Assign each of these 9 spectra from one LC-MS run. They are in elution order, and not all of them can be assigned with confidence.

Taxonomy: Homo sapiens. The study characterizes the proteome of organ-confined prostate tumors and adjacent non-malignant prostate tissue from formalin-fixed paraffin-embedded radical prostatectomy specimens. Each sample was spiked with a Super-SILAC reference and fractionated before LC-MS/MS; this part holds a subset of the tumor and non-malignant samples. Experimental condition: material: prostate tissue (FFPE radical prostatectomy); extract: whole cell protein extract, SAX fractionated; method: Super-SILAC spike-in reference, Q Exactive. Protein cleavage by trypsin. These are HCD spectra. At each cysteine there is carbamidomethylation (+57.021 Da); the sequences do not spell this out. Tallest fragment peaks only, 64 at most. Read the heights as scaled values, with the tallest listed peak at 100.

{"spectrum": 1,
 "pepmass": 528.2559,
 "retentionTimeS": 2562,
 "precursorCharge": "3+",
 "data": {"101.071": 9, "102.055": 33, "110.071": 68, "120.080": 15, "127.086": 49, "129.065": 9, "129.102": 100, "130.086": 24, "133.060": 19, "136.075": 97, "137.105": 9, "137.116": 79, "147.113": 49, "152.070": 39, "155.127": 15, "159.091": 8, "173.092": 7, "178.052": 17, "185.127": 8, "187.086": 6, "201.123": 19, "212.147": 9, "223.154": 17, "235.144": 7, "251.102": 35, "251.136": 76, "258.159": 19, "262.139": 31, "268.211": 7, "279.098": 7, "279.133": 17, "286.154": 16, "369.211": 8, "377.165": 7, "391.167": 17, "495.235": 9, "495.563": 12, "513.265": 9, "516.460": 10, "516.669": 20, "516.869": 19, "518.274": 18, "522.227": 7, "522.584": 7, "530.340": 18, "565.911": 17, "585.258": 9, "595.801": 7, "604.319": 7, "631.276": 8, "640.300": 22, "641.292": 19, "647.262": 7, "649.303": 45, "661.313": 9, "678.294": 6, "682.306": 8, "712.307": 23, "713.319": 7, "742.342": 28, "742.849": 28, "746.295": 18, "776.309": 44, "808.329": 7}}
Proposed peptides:
1. VWKDYDRDKDDK, firm
Peak labels:
ion	m/z
y1	147.113
y2	262.139
y3	377.165
y9^2+	585.258
y10^2+	649.303
y11^2+	742.342
b2	286.154
b10^2+	661.313
y1-H2O	129.102
y1-NH3	130.086
y10-H2O^2+	640.300
a2	258.159
immonium Y	136.075
immonium W	159.091
y11^2+ iso1	742.849

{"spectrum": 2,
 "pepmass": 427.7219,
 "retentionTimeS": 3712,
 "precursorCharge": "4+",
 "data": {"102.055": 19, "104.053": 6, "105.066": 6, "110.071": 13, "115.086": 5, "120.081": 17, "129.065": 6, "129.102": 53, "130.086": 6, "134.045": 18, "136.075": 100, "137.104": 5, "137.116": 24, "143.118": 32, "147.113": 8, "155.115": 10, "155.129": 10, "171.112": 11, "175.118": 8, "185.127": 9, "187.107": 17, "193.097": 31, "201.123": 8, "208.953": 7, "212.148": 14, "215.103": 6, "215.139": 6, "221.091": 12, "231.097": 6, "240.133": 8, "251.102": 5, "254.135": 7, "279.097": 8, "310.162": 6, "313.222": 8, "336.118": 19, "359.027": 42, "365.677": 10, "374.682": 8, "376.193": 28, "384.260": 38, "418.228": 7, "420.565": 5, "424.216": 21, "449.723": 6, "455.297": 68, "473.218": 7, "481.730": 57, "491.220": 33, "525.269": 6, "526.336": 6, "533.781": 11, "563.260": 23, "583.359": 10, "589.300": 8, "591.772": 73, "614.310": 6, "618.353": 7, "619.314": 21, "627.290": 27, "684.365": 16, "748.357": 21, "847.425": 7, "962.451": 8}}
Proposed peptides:
1. KALAAAGYDVEKN(+0.98)NSR, firm
Peak labels:
ion	m/z
y1	175.118
y3	376.193
y4	491.220
y5	619.314
y5^2+	310.162
y6	748.357
y6^2+	374.682
y7	847.425
y7^2+	424.216
y8	962.451
y8^2+	481.730
y9^2+	563.260
y10^2+	591.772
y11^2+	627.290
b3	313.222
b4	384.260
b5	455.297
b6	526.336
b7	583.359
y6-H2O^2+	365.677
int AG	129.065
int AL	185.127
int DV-CO	187.107
int GY-CO	193.097
int DV	215.103
int GY	221.091
int YD-CO	251.102
int YD	279.097
int GYD	336.118
immonium E	102.055
immonium Y	136.075

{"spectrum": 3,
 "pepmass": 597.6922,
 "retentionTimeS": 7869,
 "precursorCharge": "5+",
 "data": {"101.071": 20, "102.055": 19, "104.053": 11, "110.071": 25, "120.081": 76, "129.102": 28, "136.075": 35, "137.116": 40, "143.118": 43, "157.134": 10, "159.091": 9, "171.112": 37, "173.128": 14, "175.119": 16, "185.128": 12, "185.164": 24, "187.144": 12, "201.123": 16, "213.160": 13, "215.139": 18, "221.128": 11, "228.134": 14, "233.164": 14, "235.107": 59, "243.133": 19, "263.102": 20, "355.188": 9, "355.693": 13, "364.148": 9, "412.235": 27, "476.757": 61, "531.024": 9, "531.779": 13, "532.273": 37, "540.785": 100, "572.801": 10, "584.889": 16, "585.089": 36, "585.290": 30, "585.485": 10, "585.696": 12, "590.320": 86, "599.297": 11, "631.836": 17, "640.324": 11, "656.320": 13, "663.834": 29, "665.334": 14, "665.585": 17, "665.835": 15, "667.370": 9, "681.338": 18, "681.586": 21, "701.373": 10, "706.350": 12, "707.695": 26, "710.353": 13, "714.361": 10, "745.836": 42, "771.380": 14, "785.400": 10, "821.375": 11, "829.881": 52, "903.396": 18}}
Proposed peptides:
1. DFTFNKDGFRDFPAM(+15.99)VQELHQGGRR, good
Peak labels:
ion	m/z
y1	175.119
y6^2+	355.693
y7^2+	412.235
y8^2+	476.757
y9^2+	540.785
y10^2+	590.320
y11^2+	663.834
y18^3+	706.350
b2	263.102
b3	364.148
b12^2+	745.836
b14^2+	829.881
b15^2+	903.396
y9-H2O^2+	531.779
y9-NH3^2+	532.273
y11-CH4SO^2+	631.836
b14-NH3^2+	821.375
a2	235.107
p-CH4SO^5+	584.889
int EL-CO	215.139
int VQ	228.134
int EL	243.133
immonium Q	101.071
immonium E	102.055
immonium M	104.053
immonium H	110.071
immonium F	120.081
p-CH4SO^5+ iso1	585.089
p-CH4SO^5+ iso2	585.290

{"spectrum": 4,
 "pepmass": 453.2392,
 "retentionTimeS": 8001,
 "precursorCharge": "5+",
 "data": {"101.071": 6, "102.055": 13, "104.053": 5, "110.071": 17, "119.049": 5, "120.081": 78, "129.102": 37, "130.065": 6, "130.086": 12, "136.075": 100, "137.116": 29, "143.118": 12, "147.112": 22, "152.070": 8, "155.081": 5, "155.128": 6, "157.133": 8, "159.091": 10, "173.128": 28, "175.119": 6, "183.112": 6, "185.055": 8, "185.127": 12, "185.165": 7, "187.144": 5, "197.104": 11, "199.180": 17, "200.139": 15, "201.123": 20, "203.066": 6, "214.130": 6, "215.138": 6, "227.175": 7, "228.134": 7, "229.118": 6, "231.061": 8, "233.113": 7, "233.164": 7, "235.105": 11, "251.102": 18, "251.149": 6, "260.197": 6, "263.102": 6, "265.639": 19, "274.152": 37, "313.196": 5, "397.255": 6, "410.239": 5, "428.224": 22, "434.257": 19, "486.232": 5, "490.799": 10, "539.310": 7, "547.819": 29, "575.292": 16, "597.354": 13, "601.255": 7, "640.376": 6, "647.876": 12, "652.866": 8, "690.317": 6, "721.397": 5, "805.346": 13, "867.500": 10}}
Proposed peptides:
1. GRVN(+0.98)FDDYTVNLGGLKDHIK, firm
Peak labels:
ion	m/z
y1	147.112
y2	260.197
y3	397.255
y5	640.376
y8	867.500
y8^2+	434.257
y9^2+	490.799
y10^2+	547.819
y11^2+	597.354
y12^2+	647.876
b2	214.130
b3	313.196
b4	428.224
b5	575.292
b6	690.317
b7	805.346
y1-H2O	129.102
y1-NH3	130.086
y10-NH3^2+	539.310
b2-NH3	197.104
int TV-CO	173.128
int TV-H2O	183.112
int NL-CO	200.139
int TV	201.123
int DD-CO	203.066
int NL	228.134
int DD	231.061
int N(+0.98)F-CO	235.105
int HI	251.149
int N(+0.98)F	263.102
immonium H	110.071
immonium F	120.081
immonium Y	136.075

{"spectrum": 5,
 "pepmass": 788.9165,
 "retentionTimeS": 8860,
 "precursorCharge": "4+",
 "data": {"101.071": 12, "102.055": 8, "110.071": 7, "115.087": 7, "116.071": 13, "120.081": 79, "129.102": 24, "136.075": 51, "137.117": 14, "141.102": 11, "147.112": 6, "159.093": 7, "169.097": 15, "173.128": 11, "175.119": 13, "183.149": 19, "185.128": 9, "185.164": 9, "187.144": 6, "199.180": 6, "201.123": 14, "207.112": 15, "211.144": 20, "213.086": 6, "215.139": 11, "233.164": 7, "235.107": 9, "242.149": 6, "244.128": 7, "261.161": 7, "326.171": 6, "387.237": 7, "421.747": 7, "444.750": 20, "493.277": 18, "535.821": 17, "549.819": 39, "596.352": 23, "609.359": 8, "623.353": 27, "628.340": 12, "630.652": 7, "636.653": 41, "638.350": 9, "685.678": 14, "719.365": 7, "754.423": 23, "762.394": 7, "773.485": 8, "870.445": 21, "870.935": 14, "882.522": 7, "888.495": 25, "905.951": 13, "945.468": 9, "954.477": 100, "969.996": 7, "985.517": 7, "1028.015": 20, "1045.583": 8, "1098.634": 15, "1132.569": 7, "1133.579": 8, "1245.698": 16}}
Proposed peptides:
1. RKVLFEDPLFPATDDSLYYKGTPGPAVR, good
Peak labels:
ion	m/z
y1	175.119
y6	596.352
y8	754.423
y9	882.522
y10	1045.583
y14^2+	762.394
y17^2+	905.951
y18^2+	954.477
y18^3+	636.653
y19^2+	1028.015
y19^3+	685.678
b6^2+	387.237
b7	888.495
b7^2+	444.750
b8^2+	493.277
b9	1098.634
b9^2+	549.819
b10	1245.698
b10^2+	623.353
y18-H2O^2+	945.468
int PA-CO	141.102
int PA	169.097
int SL-CO	173.128
int PL-CO	183.149
int SL	201.123
int PL	211.144
int DP	213.086
int LF-CO	233.164
int LF	261.161
int DPL	326.171
immonium E	102.055
immonium F	120.081
immonium Y	136.075

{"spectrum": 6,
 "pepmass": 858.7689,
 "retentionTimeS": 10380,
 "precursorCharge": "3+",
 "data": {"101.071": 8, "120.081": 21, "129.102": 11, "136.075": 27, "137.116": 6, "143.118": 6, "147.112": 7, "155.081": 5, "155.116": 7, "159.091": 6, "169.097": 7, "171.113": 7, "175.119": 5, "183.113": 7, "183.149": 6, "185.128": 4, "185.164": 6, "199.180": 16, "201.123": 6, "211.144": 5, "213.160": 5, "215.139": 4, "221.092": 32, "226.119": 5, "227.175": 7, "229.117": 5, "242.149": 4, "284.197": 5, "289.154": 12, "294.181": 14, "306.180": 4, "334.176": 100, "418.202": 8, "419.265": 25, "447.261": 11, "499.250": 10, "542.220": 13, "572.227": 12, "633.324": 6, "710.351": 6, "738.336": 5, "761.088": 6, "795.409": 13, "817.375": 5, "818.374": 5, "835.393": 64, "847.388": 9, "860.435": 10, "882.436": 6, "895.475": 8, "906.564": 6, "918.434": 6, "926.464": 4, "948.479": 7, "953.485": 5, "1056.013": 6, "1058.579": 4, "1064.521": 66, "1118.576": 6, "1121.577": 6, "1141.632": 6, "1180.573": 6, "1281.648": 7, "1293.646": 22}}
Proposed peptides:
1. YGLIPGTSNDFKYGLIPGASNDFK, good
Peak labels:
ion	m/z
y1	147.112
y2	294.181
y7	738.336
y8	835.393
y8^2+	418.202
y9	948.479
y11	1118.576
y12	1281.648
y20^2+	1064.521
b2	221.092
b3	334.176
b4	447.261
b12	1293.646
y1-H2O	129.102
y8-NH3	818.374
y20-NH3^2+	1056.013
a3	306.180
a4	419.265
int GL-CO	143.118
int PG	155.081
int GL	171.113
int IP-CO	183.149
int LI-CO	199.180
int IP	211.144
int PGA	226.119
int LI	227.175
int GLI	284.197
int PGASND	542.220
int PGTSND	572.227
immonium F	120.081
immonium Y	136.075

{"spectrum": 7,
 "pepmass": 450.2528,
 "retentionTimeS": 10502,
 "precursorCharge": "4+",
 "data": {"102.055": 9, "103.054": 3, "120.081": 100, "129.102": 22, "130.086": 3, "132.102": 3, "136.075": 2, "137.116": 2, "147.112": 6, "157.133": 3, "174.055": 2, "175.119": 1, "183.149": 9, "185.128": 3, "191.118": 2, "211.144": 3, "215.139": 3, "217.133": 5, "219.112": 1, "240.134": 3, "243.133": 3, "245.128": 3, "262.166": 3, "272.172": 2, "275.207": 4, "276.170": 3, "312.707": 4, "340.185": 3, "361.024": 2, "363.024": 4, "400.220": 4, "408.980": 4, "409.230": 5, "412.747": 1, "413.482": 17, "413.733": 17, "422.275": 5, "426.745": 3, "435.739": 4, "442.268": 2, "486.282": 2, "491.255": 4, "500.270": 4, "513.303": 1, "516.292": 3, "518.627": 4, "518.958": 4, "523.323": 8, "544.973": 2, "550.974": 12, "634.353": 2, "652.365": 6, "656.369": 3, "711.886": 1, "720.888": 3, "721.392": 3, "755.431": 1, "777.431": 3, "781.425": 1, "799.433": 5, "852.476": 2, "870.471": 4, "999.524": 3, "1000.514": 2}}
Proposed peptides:
1. FPLEKALEAFETFKK, firm
Peak labels:
ion	m/z
y1	147.112
y2	275.207
y3	422.275
y4	523.323
y4^2+	262.166
y5	652.365
y6	799.433
y6^2+	400.220
y7	870.471
y7^2+	435.739
y11^2+	656.369
y12^2+	720.888
y13^2+	777.431
y13^3+	518.627
y14^3+	550.974
y14^4+	413.482
b2	245.128
y1-H2O	129.102
y1-NH3	130.086
y5-H2O	634.353
y6-H2O	781.425
y8-H2O^2+	491.255
y12-H2O^2+	711.886
a2	217.133
int AL-CO	157.133
int PL-CO	183.149
int AL	185.128
int AF-CO	191.118
int PL	211.144
int LE-CO	215.139
int AF	219.112
int LE	243.133
int FK	276.170
int PLE	340.185
int LEKA	442.268
immonium E	102.055
immonium F	120.081
y14^4+ iso1	413.733
y13^3+ iso1	518.958
y12^2+ iso1	721.392

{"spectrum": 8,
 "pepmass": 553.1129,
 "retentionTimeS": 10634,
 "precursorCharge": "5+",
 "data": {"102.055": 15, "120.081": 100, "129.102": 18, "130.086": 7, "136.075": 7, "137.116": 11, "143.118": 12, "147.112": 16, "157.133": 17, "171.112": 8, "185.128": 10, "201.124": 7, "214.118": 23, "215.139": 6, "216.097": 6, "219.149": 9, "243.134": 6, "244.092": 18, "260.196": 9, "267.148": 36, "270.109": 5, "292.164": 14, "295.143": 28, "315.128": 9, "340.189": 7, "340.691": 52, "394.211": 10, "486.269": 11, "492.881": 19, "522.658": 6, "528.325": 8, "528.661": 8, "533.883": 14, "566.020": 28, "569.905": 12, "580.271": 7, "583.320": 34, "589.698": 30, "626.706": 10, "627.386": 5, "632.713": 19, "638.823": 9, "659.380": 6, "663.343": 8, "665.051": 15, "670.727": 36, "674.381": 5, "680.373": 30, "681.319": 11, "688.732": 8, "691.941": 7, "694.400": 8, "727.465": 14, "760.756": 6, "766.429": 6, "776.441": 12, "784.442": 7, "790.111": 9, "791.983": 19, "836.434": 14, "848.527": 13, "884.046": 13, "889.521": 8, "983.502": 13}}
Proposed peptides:
1. FFVADTANEALEAAKRLNAKEIVLK, firm
Peak labels:
ion	m/z
y1	147.112
y2	260.196
y12^2+	691.941
y13^2+	727.465
y14^2+	791.983
y14^3+	528.325
y15^2+	848.527
y15^3+	566.020
y16^2+	884.046
y16^3+	589.698
y17^3+	632.713
y18^3+	670.727
y19^3+	694.400
y21^3+	766.429
y22^3+	790.111
b2	295.143
b3	394.211
b5	580.271
b6	681.319
y1-H2O	129.102
y1-NH3	130.086
a2	267.148
int VA-CO	143.118
int AL-CO	157.133
int VA	171.112
int AL	185.128
int LE-CO	215.139
int NE-CO	216.097
int LE	243.134
int NE	244.092
int ANE	315.128
immonium E	102.055
immonium F	120.081
y14^3+ iso1	528.661

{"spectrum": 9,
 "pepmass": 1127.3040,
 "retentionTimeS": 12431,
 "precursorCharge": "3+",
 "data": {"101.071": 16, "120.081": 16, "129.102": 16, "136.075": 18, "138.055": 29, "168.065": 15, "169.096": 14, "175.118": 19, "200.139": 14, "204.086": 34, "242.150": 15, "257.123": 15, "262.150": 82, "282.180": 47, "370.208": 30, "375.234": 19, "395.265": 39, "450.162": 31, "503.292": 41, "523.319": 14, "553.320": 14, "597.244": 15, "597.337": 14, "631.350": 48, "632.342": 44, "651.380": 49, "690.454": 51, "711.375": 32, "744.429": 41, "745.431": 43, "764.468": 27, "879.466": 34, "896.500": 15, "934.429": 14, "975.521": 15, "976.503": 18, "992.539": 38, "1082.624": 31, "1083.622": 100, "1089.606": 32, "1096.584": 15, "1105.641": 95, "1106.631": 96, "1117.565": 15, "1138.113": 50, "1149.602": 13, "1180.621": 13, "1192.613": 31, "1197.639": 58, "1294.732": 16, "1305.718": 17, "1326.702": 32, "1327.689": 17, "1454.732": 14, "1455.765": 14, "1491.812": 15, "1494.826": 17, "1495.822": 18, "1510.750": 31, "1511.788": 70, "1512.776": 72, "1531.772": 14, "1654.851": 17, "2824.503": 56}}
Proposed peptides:
1. QVIQQNPALLPALLQQLGQENPQ(+0.98)LLQQISR, fair
2. QVIQQNPALLPALLQQLGQEN(+0.98)PQLLQQISR, speculative
3. QVIQQNPALLPALLQQLGQENPQLLQ(+0.98)QISR, speculative
The doubt is over which residue is modified.
Peak labels for the leading candidate:
ion	m/z
y1	175.118
y2	262.150
y3	375.234
y4	503.292
y5	631.350
y6	744.429
y9	1083.622
y10	1197.639
y11	1326.702
y12	1454.732
y13	1511.788
y19^2+	1089.606
y20^2+	1138.113
b5	597.337
b6	711.375
b8	879.466
b9	992.539
b10	1105.641
y10-NH3	1180.621
b9-NH3	975.521
a1	101.071
a2	200.139
int PA	169.096
int IQ	242.150
int QQ	257.123
int PAL	282.180
int IQQ	370.208
int PALL	395.265
int PALLQ	523.319
int PALLQQ	651.380